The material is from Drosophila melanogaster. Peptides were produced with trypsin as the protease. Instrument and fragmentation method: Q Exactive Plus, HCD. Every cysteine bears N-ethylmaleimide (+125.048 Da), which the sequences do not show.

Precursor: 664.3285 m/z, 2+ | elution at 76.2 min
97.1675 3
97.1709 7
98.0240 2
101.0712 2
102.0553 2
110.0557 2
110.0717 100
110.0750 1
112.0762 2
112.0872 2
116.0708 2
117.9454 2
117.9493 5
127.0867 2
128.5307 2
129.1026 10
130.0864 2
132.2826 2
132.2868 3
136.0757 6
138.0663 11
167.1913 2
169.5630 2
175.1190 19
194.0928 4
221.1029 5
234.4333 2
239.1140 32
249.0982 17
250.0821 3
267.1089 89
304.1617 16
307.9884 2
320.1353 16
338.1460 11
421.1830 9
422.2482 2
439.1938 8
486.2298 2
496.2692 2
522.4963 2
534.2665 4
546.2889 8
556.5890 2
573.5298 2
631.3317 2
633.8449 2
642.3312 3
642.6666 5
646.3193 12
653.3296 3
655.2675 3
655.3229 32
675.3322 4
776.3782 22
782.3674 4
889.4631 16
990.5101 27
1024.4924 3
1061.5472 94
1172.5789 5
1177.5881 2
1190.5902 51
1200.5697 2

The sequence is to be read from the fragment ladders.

From precursor m/z 664.3285 and charge 2+, the neutral mass comes to 1326.642 Da.

y ladder, read from the C-terminal end, beginning with water plus a proton (19.018):
y1 175.1190: +156.1012 = R
y2 304.1617: +129.0427 = E
y4 546.2889: +242.1272 = perhaps E + L/I, or K + N (order unknown)
y5 675.3322: +129.0433 = E
y6 776.3782: +101.0460 = T
y7 889.4631: +113.0849 = L/I
y8 990.5101: +101.0470 = T
y9 1061.5472: +71.0371 = A
y10 1190.5902: +129.0430 = E
From the last y ion to the whole peptide (MH+): 137.06 = H

b series | from N-terminus | start H+ (1.007):
b2 267.1089: +266.1016 = perhaps E + H (order unknown)
b3 338.1460: +71.0371 = A
b4 439.1938: +101.0478 = T
b6 653.3296: +214.1358 = perhaps L/I + T (order unknown)
b7 782.3674: +129.0378 = E
b9 1024.4924: +242.1250 = perhaps E + L/I, or K + N (order unknown)
Delta (MH+ - H2O - last b): 285.15 = perhaps E + R, or V + W (order unknown)

From these steps alone: HEATLTE(242.1250 Da)ER. L stands for leucine or isoleucine, which have the same mass.

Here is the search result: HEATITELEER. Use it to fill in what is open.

Gap 242.1250 -> LE (242.127)
Whole peptide: calculated 1326.642 Da, measured 1326.642.

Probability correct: 0.99
Ions assigned: 102.0553 imm E, 110.0717 imm H, 112.0872 imm R-NH3, 175.1190 y1, 239.1140 a2, 249.0982 b2-H2O, 267.1089 b2, 304.1617 y2, 320.1353 b3-H2O, 338.1460 b3, 421.1830 b4-H2O, 439.1938 b4, 534.2665 b5-H2O, 546.2889 y4, 653.3296 b6, 655.3229 p-H2O++, 675.3322 y5, 776.3782 y6, 782.3674 b7, 889.4631 y7, 990.5101 y8, 1024.4924 b9, 1061.5472 y9, 1172.5789 y10-H2O, 1190.5902 y10